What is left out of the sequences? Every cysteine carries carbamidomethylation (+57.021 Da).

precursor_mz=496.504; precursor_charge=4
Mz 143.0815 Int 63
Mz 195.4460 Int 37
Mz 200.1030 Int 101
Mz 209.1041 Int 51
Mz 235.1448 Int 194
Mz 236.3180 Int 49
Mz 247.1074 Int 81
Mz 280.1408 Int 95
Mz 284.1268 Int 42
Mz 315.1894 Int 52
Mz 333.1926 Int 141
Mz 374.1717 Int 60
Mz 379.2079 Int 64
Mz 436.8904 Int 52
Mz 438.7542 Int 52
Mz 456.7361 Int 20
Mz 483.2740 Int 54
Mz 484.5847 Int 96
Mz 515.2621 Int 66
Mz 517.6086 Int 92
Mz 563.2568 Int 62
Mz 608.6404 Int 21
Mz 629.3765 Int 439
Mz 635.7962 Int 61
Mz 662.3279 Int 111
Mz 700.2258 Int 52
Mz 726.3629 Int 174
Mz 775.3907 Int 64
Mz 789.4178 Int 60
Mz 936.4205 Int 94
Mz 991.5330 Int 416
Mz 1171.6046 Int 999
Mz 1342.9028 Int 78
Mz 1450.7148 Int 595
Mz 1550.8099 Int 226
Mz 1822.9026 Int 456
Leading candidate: AAQYVAAHPGEVCPAKWK
Probability: 0.90
Modified residues: only the fixed ones
Theoretical neutral mass: 1981.9833 Da
Bonds covered: 8 of 17
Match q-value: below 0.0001
Explained peaks: 143.0815 (b2); 200.1030 (int. AQ); 209.1041 (int. AH); 280.1408 (int. AAH); 315.1894 (y5^2); 333.1926 (y2); 379.2079 (int. VAAH); 436.8904 (y11^3); 483.2740 (int. PAKW); 515.2621 (b5-H2O); 629.3765 (y5); 775.3907 (y14^2); 789.4178 (y6); 1171.6046 (y10); 1450.7148 (y13); 1822.9026 (y16-H2O)

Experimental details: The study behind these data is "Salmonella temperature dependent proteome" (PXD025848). Organism(s): Salmonella enterica subsp. enterica serovar Typhimurium str. 14028S. Experimental condition: strain: 14028s (NCTC 12023); genotype: wild type; material: whole cell lysate; treatment: growth temperature 20 °C; medium: LB medium. Enzyme used for proteolysis: trypsin. Recorded on Q Exactive.